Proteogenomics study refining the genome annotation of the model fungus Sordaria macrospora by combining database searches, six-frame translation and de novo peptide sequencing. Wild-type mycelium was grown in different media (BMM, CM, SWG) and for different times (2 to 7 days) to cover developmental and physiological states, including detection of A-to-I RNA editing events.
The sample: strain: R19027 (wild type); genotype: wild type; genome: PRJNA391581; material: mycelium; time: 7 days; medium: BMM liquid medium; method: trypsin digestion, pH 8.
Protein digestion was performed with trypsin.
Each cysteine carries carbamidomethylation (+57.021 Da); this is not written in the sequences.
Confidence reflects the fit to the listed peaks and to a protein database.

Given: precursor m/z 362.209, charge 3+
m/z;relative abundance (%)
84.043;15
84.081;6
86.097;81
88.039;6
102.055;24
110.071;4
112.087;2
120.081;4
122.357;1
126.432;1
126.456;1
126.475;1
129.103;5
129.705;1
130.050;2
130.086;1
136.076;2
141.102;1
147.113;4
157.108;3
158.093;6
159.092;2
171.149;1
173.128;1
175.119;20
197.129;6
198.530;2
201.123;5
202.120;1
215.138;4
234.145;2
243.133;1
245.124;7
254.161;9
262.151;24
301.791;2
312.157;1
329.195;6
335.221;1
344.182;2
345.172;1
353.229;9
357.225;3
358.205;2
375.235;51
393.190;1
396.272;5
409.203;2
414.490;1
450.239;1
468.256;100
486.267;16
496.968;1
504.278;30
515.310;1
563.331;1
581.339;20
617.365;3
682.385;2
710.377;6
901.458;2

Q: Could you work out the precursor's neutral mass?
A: 1083.605 Da [(m/z − 1.00728) × 3].

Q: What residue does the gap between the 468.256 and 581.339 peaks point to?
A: Subtraction gives 113.083, which matches the residue mass of leucine or isoleucine (L/I) (113.084).

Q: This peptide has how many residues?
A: Number of residues: 9.

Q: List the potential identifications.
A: RPVDIELSR (confidence 99%)

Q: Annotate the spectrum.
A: 175.119 [y1], 262.151 [y2], 375.235 [y3], 504.278 [y4], 617.365 [y5], 254.161 [b2], 353.229 [b3], 468.256 [b4], 581.339 [b5], 710.377 [b6], 157.108 [y1-H2O], 158.093 [y1-NH3], 245.124 [y2-NH3], 357.225 [y3-H2O], 358.205 [y3-NH3], 486.267 [y4-H2O], 335.221 [b3-H2O], 563.331 [b5-H2O], 682.385 [a6], 173.128 [int LS-CO], 197.129 [int PV], 201.123 [int LS], 215.138 [int IE-CO], 243.133 [int IE], 312.157 [int PVD], 84.043 [immonium E-H2O], 86.097 [immonium L/I], 88.039 [immonium D], 102.055 [immonium E], 112.087 [immonium R-NH3]

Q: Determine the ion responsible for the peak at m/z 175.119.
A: m/z 175.119 is y1: the last residue (R), charge 1+.